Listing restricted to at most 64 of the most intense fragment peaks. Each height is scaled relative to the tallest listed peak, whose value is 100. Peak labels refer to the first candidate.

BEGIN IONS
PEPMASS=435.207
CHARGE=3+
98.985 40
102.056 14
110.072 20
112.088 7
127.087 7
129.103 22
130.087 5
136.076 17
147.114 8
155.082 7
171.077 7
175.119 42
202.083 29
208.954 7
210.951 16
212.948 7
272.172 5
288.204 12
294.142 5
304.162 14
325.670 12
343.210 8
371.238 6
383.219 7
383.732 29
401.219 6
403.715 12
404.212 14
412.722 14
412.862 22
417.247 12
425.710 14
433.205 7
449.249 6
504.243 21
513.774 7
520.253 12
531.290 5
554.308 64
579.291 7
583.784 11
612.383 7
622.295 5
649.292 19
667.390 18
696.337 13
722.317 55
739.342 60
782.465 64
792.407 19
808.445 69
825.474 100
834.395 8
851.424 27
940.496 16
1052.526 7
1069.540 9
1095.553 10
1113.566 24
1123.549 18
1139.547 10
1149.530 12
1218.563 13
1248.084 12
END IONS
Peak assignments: imm. E = 102.056, imm. R-NH3 = 112.088, y1 = 175.119, y2 = 304.162, y5(2+) = 343.210, y6-NH3(2+) = 383.219, y3 = 401.219, y7(2+) = 449.249, y8(2+) = 513.774, y6 = 782.465, y9-H2O = 1095.553, y9 = 1113.566
Call: (+43.01)-M(+15.99)SEDPKRPER
Probability correct: 0.80
Competing matches: M(+15.99)SEDPK(+43.01)RPER - 0.05
Positional isomers that this scan does not fully resolve.
Precursor neutral mass: 1302.599 Da

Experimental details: Taxon: Enterobacter cloacae. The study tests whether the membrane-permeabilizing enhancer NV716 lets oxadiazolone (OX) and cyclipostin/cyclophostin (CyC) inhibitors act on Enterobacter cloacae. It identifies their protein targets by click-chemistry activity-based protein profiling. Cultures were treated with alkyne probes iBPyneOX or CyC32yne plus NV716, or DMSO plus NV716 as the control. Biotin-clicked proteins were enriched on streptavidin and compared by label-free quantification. Conditions of this sample: strain: ATCC 23355; material: cell lysate; extract: streptavidin enrichment of click-labelled proteins. For digestion, trypsin was used. Instrument = Q Exactive Plus. Processing: isotope clusters collapsed and converted to charge 1; other peaks left as measured.